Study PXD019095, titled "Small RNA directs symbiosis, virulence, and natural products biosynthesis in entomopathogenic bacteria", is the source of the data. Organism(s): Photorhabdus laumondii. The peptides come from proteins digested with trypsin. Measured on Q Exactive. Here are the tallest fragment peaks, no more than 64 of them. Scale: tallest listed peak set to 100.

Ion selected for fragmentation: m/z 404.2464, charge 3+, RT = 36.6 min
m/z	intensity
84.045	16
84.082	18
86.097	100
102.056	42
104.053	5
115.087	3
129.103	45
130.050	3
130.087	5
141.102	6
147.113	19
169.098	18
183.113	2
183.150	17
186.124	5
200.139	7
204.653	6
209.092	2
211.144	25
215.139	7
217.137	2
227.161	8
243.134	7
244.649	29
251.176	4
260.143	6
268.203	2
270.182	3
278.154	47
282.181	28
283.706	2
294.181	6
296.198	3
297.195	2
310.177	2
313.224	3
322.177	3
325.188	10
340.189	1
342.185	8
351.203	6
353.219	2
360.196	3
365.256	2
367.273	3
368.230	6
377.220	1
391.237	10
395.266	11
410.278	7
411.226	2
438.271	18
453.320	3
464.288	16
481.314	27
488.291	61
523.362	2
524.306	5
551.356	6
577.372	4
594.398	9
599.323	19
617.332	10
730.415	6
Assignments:
ion	m/z
imm. E-H2O	84.045
imm. K-NH3	84.082
imm. L/I	86.097
imm. E	102.056
imm. M	104.053
y1-H2O+	129.103
y1-NH3+	130.087
int. PA-CO	141.102
y1+	147.113
int. PA	169.098
b2-NH3+	183.113
int. PI-CO	183.150
b2+	200.139
int. PI	211.144
int. LE-CO	215.139
int. LE	243.134
y4++	244.649
y2-H2O+	260.143
y2+	278.154
int. PAL	282.181
b3+	297.195
int. LEP-H2O	322.177
int. LEP	340.189
int. PIM	342.185
b4-NH3+	351.203
b7-H2O++	353.219
b4+	368.230
y3+	391.237
int. PALL	395.266
int. KPAL	410.278
a5+	453.320
b5-NH3+	464.288
b5+	481.314
y4+	488.291
int. PALLE	524.306
b6-NH3+	577.372
b6+	594.398
y5-H2O+	599.323
y5+	617.332
y6+	730.415
Ranked matches:
1) AKPALLEPIMK (prob. 0.99)
Molecular formula: C56H99N13O14S
Calculated monoisotopic mass: 1209.7155 Da
Intensity explained: 87%
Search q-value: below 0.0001
From protein: Elongation factor G (fusA, Q7N9B2)
Position in protein: 605-615
Protein's organism: Photorhabdus laumondii
Residues the ladder does not order: A1-K2